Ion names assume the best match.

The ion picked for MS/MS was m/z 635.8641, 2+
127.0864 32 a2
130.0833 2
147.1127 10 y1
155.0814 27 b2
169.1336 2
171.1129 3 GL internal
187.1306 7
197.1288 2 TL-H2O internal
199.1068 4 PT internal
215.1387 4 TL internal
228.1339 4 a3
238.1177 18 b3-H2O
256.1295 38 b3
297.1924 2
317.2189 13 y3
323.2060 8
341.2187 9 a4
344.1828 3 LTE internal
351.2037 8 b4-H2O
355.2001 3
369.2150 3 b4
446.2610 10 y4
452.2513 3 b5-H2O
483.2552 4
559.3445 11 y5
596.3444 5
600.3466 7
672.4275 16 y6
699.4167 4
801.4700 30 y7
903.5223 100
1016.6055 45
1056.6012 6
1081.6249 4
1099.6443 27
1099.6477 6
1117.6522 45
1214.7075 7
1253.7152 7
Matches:
1. GPTLTEILEGLK (possible)
2. GPTLTELLEGLK (possible)
Precursor neutral mass: 1269.714 Da

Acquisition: Protease: trypsin.